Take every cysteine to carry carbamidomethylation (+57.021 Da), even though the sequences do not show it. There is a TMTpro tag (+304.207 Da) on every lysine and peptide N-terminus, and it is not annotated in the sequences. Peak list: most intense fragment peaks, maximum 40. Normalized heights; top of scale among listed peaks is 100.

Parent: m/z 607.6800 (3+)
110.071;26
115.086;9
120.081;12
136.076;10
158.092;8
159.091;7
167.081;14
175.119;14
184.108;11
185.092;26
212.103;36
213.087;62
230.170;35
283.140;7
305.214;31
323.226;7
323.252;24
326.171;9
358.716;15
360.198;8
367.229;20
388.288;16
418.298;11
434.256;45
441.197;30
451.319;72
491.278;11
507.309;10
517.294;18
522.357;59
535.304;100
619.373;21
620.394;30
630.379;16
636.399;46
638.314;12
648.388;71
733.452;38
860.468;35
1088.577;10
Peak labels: 451.32 -> y1; 522.36 -> y2; 636.40 -> y3; 733.45 -> y4; 367.23 -> y4 2+; 434.26 -> b1; 535.30 -> b2; 648.39 -> b3; 860.47 -> b5; 1088.58 -> b7; 619.37 -> y3-NH3; 358.72 -> y4-NH3 2+; 517.29 -> b2-H2O; 630.38 -> b3-H2O; 507.31 -> a2; 620.39 -> a3; 184.11 -> internal PN-CO; 185.09 -> internal PD-CO; 212.10 -> internal PN; 213.09 -> internal PD; 283.14 -> internal PNA; 326.17 -> internal IPD; 441.20 -> internal PDID; 305.21 -> tag ion
Proposed sequence: ETIPDIDPNAK (confidence 99%)
PTMs: only the fixed ones
Molecular formula: C68[13C]14H135N15[15N]4O26
Precursor mass error: +0.3 ppm
Explained intensity: 79%
Backbone bonds with an ion: 8 of 10
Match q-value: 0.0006
Protein match: Coatomer subunit alpha (COPA, P53621)
Position in protein: 783-793
Species: Homo sapiens
Neutral mass: 1820.018 Da
Order not fixed by the main ion series: P4-D5, I6-D7

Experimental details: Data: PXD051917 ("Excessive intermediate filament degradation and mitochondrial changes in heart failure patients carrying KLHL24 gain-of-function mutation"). The sample analysed here came from Homo sapiens. The protein sample was treated with trypsin for digestion. Acquired on Orbitrap Exploris 480 with HCD.